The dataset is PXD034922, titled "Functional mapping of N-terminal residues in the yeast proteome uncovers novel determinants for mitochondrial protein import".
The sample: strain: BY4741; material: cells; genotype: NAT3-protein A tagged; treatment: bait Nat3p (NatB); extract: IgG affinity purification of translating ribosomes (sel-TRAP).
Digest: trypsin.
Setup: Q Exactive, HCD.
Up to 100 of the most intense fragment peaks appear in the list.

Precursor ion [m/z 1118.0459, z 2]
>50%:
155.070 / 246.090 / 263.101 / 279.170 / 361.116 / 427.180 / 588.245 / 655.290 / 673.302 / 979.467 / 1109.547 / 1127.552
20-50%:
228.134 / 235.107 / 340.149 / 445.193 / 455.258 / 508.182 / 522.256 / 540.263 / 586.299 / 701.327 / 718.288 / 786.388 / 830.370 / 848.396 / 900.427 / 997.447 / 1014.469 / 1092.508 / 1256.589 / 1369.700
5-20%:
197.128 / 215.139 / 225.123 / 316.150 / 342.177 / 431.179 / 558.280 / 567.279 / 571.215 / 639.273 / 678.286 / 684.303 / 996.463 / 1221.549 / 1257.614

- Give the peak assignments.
  y2 (279.17); y5 (639.27); b4 (445.19); b5 (558.28); b6 (673.30); b7 (786.39); b8 (900.43); b9 (1014.47); b10 (1127.55); b11 (1256.59); b12 (1369.70); y8-H2O (848.40); b2-H2O (225.12); b3-H2O (340.15); b4-H2O (427.18); b5-H2O (540.26); b6-H2O (655.29); b9-H2O (996.46); b9-NH3 (997.45); a2 (215.14); p-NH3++ (1109.55); LN internal (228.13); DF-CO internal (235.11); NM internal (246.09); DF internal (263.10); LDS internal (316.15); LNN internal (342.18); NMD internal (361.12); LNNL internal (455.26); NMDF internal (508.18)

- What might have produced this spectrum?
  ELDSLDLNNLELGGLNMDFL
Probability: 99%

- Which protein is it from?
  Mediator of RNA polymerase II transcription subunit 3 (PGD1, P40356), residues 378 to 397.